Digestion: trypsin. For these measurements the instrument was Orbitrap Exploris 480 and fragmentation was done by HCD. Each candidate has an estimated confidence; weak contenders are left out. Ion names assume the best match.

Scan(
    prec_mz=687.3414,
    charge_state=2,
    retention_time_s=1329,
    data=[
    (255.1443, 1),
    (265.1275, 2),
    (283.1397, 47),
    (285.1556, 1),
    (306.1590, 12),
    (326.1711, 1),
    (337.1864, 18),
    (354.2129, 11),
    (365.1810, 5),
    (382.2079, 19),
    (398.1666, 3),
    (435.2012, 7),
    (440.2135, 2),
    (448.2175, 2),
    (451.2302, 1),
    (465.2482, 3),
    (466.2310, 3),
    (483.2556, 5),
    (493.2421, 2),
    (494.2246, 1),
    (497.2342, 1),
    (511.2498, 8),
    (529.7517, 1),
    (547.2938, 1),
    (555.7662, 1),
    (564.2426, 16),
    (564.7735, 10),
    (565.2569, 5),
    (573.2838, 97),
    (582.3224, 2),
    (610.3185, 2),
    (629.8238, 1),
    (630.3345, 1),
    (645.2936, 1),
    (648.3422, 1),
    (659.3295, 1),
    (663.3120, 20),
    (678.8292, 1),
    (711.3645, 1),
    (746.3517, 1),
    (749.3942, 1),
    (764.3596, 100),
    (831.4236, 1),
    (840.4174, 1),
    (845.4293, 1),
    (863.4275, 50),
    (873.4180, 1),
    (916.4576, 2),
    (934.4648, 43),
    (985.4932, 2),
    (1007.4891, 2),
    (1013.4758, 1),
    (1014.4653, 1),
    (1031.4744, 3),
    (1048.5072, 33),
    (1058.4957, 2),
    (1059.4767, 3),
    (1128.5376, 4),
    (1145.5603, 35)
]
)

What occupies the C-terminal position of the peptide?
Arginine [R].

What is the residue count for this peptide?
It has 12 residues.

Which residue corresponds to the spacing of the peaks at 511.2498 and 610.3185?
The interval measures 99.0687 and matches valine (V), residue mass 99.0684.

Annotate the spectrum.
y2 +MR: 306.16
y3 +E: 435.20
y4 +E: 564.24
y5 +V: 663.31
y6 +T: 764.36
y7 +V: 863.43
y8 +A: 934.46
y9 +N: 1048.51
y10 +P: 1145.56
y10++: 573.28
y11++ +L: 629.82
b3 +DLP: 326.17
b4 +N: 440.21
b5 +A: 511.25
b6 +V: 610.32
b7 +T: 711.36
y6-H2O: 746.35
y8-H2O: 916.46
y9-NH3: 1031.47
y10-NH3: 1128.54
y10-NH3++: 564.77
b5-H2O: 493.24
b5-NH3: 494.22
a5: 483.26
a6: 582.32
prec-NH3++: 678.83
PNA internal: 283.14
NAV internal: 285.16
PNAV internal: 382.21

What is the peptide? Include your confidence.
DLPNAVTVEEMR - 99%

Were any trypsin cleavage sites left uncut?
None.